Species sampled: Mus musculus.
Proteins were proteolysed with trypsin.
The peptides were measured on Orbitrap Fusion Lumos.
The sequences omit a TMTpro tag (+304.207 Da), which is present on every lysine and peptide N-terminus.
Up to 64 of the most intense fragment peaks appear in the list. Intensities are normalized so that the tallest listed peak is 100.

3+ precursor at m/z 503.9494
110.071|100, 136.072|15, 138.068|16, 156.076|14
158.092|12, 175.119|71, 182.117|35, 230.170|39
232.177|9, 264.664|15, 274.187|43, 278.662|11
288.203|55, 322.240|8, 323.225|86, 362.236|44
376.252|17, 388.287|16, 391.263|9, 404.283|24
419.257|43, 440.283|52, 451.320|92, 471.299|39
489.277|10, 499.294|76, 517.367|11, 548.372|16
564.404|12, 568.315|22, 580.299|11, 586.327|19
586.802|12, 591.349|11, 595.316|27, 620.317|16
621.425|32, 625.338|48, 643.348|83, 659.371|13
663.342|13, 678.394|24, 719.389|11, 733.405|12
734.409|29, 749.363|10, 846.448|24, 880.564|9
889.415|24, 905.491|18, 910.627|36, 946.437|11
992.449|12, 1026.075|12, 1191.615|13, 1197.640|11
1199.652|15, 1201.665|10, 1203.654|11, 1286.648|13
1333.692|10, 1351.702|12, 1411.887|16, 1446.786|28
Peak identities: y1 (451.320); y2 (564.404); y3 (621.425); b1 (362.236); b2 (499.294); b3 (586.327); b4 (643.348); b6 (889.415); b7 (946.437); b3-H2O (568.315); b4-H2O (625.338); a2 (471.299); immonium H (110.071)
Proposed sequence: GHSGMDGLK, 0.99
Mods: only the fixed ones | Formula: C52[13C]14H110N14[15N]4O19S | Theoretical neutral mass: 1508.8266 Da | Precursor mass error: -0.2 ppm | Matched intensity: 36% | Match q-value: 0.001 | Observed mass: 1508.826 Da | Residues whose order the peaks leave open: M5-D6